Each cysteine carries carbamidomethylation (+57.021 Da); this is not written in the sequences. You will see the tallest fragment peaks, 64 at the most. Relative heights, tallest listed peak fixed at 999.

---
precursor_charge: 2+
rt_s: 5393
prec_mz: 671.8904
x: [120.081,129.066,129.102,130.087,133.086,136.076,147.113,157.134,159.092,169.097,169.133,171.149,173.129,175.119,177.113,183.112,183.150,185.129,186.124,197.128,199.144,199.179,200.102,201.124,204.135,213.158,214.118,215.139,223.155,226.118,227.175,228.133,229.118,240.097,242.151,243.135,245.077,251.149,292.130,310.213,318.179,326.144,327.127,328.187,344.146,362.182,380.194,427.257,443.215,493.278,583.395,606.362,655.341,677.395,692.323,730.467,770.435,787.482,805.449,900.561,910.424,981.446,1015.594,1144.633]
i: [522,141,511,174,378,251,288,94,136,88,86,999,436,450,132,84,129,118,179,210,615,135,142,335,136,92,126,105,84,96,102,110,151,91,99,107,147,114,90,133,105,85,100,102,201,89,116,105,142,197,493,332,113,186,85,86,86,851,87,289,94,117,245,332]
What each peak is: 175.119 -> y1, 583.395 -> y5, 730.467 -> y6, 787.482 -> y7, 900.561 -> y8, 1015.594 -> y9, 1144.633 -> y10, 199.144 -> b2, 328.187 -> b3, 443.215 -> b4, 171.149 -> a2, 310.213 -> internal PVI, 318.179 -> internal IGF, 344.146 -> internal VED, 120.081 -> imm. F
Peptide: VVEDIGFPVIVR
Assignment confidence: secure
Precursor mass error: +0.5 ppm | Intensity explained: 43% | Cleavages seen: 7 of 11 | Protein match: Pyrimidine-specific carbamoyl phosphate synthase-aspartate carbamoyl transferase (KXV57_007720, A0A229XTP9) | Location: 632-643 | Species: Aspergillus fumigatus | Measured neutral mass: 1341.766 Da | Order taken from the database: P8-V11

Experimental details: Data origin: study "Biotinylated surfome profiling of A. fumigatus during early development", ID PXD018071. Derived from Aspergillus fumigatus CEA10. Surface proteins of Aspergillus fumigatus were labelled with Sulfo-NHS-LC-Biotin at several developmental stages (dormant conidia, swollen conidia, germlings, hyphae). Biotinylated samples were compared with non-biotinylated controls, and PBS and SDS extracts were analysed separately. Sample details: strain: CEA10; extract: SDS buffer extract. The protein sample was treated with trypsin for digestion. Spectra were acquired on Q Exactive HF.